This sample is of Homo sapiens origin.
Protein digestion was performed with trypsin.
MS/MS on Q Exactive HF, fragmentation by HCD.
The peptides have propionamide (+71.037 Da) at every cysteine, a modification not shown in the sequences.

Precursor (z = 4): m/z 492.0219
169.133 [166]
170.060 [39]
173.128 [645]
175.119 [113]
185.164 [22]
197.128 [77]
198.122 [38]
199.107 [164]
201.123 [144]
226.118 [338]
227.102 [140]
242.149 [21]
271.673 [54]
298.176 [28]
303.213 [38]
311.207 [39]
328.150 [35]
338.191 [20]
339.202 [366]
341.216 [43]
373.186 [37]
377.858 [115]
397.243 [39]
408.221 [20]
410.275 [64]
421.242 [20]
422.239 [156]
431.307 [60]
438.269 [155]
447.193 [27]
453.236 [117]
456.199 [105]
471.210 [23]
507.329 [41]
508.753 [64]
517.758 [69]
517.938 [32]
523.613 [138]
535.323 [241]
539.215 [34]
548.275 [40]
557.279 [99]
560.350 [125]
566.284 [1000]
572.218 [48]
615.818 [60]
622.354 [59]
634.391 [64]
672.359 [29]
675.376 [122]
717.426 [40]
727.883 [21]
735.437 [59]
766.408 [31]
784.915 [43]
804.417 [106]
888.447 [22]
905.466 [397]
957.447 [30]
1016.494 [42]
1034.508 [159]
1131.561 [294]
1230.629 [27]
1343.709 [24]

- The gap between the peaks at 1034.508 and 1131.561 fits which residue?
  The spacing of 97.053 matches proline (P), whose residue mass is 97.053.

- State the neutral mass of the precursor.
  That works out to 1964.058 Da: (m/z − 1.00728) × 4.

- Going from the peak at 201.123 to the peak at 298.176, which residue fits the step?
  The spacing of 97.053 matches proline (P), whose residue mass is 97.053.

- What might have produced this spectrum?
  SLPVPQLVPETEDEKKR, probability 99%

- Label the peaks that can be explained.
  - 566.284: y9 2+
- 173.128: a2
- 905.466: y7
- 339.202: internal PQL
- 226.118: internal PQ
- 1131.561: y9
- 535.323: internal PVPQL
- 169.133: internal PV-CO
- 199.107: internal PE-CO
- 1034.508: y8
- 422.239: internal PVPQ
- 438.269: internal VPQL
- 201.123: b2
- 227.102: internal PE
- 523.613: y13 3+
- 560.350: y4
- 675.376: y5
- 453.236: y7 2+
- 377.858: y9 3+
- 175.119: y1
- 804.417: y6
- 557.279: y9-H2O 2+
- 197.128: internal PV
- 517.758: y8 2+
- 508.753: y8-H2O 2+
- 634.391: internal PVPQLV
- 431.307: y3
- 615.818: y10 2+
- 735.437: b7
- 622.354: b6
- 271.673: y4-H2O 2+
- 572.218: internal PETED
- 784.915: y13 2+
- 341.216: internal QLV
- 1016.494: y8-H2O
- 717.426: b7-H2O
- 397.243: b4
- 303.213: y2
- 198.122: internal PQ-CO
- 328.150: internal PET
- 672.359: y11 2+
- 298.176: b3
- 1230.629: y10
- 1343.709: y11
- 888.447: y7-NH3
- 727.883: y12-NH3 2+
- 242.149: internal QL
- 338.191: y5 2+

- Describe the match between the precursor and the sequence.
  The theoretical m/z is 492.0217, which gives an error of +0.3 ppm.

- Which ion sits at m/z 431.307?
  You are looking at y3 at m/z 431.307, which corresponds to the last 3 residues (KKR), charge 1+.

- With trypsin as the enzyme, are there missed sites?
  missed=2; after K15 and K16.